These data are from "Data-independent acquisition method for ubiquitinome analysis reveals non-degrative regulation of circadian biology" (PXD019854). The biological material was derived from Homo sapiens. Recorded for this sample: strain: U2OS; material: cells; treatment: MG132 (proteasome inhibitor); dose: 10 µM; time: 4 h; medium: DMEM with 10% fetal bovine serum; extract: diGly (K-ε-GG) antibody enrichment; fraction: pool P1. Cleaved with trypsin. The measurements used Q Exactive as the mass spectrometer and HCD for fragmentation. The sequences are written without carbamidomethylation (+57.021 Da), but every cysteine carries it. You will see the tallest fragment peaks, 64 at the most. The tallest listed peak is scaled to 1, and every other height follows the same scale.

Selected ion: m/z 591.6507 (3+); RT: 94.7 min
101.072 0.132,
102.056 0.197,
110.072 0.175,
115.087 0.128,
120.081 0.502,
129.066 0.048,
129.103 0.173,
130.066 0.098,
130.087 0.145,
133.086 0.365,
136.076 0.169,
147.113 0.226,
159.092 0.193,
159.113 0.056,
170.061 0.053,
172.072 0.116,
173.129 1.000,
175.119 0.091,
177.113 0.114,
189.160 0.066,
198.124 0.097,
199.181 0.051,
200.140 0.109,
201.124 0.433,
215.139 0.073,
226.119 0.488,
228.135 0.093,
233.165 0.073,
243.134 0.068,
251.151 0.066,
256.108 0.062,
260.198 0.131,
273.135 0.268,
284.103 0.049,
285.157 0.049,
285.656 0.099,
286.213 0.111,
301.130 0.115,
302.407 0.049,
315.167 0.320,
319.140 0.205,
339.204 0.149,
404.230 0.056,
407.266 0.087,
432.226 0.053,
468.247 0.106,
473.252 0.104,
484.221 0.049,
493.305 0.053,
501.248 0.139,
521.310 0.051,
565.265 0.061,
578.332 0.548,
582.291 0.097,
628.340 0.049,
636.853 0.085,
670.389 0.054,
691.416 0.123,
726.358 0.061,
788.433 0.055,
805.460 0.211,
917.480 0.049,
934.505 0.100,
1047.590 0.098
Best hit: SLNWPQLENIGNFIK (prob. 0.99)
Molecular formula: C82H125N21O23; Error: +2.6 ppm; Share of listed intensity explained: 77%; Backbone bonds with an ion: 12 of 14; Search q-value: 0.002; Species: Homo sapiens; Precursor neutral mass: 1771.930 Da
Fragment assignments: {"immonium Q": 101.072, "immonium E": 102.056, "immonium F": 120.081, "y1-H2O": 129.103, "y1-NH3": 130.087, "y1": 147.113, "immonium W": 159.092, "int(GN)": 172.072, "a2": 173.129, "int(PQ-CO)": 198.124, "int(LN-CO)": 200.140, "b2": 201.124, "int(LE-CO)": 215.139, "int(PQ)": 226.119, "int(LN)": 228.135, "int(LE)": 243.134, "y2": 260.198, "int(NW-CO)": 273.135, "int(NIG)": 285.157, "int(NW)": 301.130, "b3": 315.167, "int(GNF)": 319.140, "int(PQL)": 339.204, "y3": 407.266, "int(IGNF)": 432.226, "int(PQLE)": 468.247, "a4": 473.252, "b4-NH3": 484.221, "b4": 501.248, "y4": 521.310, "y5": 578.332, "int(PQLEN)": 582.291, "y11-NH3++": 628.340, "y11++": 636.853, "y6": 691.416, "b6": 726.358, "y7-NH3": 788.433, "y7": 805.460, "y8-NH3": 917.480, "y8": 934.505, "y9": 1047.590}